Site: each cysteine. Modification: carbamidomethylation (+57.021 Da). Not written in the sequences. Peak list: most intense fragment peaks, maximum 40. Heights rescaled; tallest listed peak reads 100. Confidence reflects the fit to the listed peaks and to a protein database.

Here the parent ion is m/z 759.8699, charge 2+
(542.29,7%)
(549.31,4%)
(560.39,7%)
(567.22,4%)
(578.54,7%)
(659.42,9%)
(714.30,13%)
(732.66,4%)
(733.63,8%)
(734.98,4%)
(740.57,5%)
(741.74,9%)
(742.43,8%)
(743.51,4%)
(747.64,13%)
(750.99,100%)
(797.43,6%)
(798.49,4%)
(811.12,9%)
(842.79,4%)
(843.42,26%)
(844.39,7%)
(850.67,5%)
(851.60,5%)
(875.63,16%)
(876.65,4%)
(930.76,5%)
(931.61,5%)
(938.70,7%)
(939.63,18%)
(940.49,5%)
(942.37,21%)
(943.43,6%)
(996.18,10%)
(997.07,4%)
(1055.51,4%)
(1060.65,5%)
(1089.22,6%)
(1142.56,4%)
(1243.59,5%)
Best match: QFTSLVEFCYPK
Confidence in the match: 99%
Mods: only the fixed ones
Formula: C71H103N15O20S
Error: +1.8 ppm
Matched intensity: 52%
Bonds covered: 7 of 11
Precursor neutral mass: 1517.725 Da
Assigned peaks:
* 560.39 = b5-NH3
* 567.22 = y4
* 659.42 = b6-NH3
* 714.30 = y5
* 750.99 = p-H2O++
* 843.42 = y6
* 844.39 = y6 isotope
* 942.37 = y7
* 943.43 = y7 isotope
* 1055.51 = y8
* 1142.56 = y9
* 1243.59 = y10

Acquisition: Sample species: Magallana gigas. Recorded for this sample: material: gill mitochondria; extract: phosphoprotein-enriched mitochondrial proteins. Protease for the digest: trypsin. The fragment scans are low resolution (about ±0.5 m/z).